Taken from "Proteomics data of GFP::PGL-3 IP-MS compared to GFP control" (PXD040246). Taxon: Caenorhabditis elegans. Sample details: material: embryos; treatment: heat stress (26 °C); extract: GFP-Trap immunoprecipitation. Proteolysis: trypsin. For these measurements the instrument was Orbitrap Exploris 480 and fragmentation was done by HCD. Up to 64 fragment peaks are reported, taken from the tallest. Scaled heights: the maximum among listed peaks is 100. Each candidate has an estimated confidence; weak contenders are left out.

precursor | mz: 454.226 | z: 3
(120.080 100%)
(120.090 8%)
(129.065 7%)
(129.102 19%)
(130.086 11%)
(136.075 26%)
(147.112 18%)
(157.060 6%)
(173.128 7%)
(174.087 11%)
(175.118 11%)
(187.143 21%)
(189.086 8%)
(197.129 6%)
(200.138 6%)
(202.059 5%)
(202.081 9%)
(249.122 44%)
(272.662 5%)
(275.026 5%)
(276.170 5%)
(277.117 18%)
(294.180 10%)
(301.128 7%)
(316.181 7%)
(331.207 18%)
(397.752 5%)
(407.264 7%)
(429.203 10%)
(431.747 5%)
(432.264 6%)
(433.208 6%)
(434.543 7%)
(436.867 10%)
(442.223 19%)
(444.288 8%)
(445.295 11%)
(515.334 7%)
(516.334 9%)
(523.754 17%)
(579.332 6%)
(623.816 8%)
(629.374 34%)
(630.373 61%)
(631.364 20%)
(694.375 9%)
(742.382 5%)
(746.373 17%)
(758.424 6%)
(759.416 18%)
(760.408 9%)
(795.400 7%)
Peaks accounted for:
* 120.080 = immonium F
* 136.075 = immonium Y
* 129.102 = y1-H2O
* 442.223 = y7^2
* 147.112 = y1
* 523.754 = y8^2
* 746.373 = y6
* 130.086 = y1-NH3
* 174.087 = a2
* 294.180 = y2
* 202.081 = b2
* 623.816 = y10^2
* 407.264 = y3
* 316.181 = y5^2
* 276.170 = y2-H2O
* 272.662 = y4^2
Candidate sequences: {"NSIYHN(+0.98)SHLFK": 0.99}
Intensity explained: 40%
Bonds covered: 10 of 10
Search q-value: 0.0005
Source protein: Protein arginine N-methyltransferase 1 (prmt-1, Q9U2X0)
Position in protein: 52-62